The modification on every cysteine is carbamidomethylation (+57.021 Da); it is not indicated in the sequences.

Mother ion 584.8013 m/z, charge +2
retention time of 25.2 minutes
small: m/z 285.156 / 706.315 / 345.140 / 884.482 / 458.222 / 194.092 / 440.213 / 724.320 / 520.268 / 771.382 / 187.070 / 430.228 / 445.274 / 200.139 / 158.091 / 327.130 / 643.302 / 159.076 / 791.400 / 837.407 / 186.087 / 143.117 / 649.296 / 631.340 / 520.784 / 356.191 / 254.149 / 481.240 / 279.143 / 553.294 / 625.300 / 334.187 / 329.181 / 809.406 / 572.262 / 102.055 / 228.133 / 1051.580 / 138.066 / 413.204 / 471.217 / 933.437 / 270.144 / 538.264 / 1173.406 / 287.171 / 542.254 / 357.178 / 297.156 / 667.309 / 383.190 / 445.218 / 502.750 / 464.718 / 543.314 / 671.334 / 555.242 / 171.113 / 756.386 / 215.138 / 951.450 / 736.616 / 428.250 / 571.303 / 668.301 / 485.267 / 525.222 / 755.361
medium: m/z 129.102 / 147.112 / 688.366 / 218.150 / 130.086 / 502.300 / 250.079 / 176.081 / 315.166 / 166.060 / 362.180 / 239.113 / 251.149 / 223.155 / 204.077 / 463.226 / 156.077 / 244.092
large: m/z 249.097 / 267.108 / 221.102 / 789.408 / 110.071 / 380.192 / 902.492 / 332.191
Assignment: EHLTGEGLNAK
Reliability: 99%
PTMs: none
Calculated monoisotopic mass: 1167.5884 Da
Matched intensity: 76%
Bonds covered: 9 of 10
Protein: Thioredoxin (HMPREF9195_02120, A0AA87TEA1)
Location: 85-95
Precursor neutral mass: 1167.588 Da
Residues whose order the peaks leave open: E1-H2
Annotation:
ion	m/z
y1 +K	147.112
y2 +A	218.150
y3 +N	332.191
y4 +L	445.274
y5 +G	502.300
y6 +E	631.340
y7 +G	688.366
y8 +T	789.408
y9 +L	902.492
b2 +EH	267.108
b3 +L	380.192
b4 +T	481.240
b5 +G	538.264
b6 +E	667.309
b7 +G	724.320
b8 +L	837.407
b9 +N	951.450
y1-H2O	129.102
y1-NH3	130.086
y2-H2O	200.139
y3-NH3	315.166
y4-NH3	428.250
y5-NH3	485.267
y7-NH3	671.334
y9-H2O	884.482
b2-H2O	249.097
b3-H2O	362.180
b4-H2O	463.226
b6-H2O	649.296
b7-H2O	706.315
b9-H2O	933.437
a1	102.055
a2	239.113
int. GL-CO	143.117
int. NA-CO	158.091
int. TG	159.076
int. GL	171.113
int. NA	186.087
int. GE	187.070
int. LT	215.138
int. HL-CO	223.155
int. LN	228.133
int. GEG	244.092
int. HL	251.149
int. GLN	285.156
int. TGEG	345.140
int. GLNA	356.191
int. GEGL	357.178
Imm-H	110.071

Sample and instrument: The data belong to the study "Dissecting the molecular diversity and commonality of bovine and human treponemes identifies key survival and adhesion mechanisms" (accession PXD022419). The sample: material: cell pellet. The protease used was trypsin. The measurements were made on Q Exactive.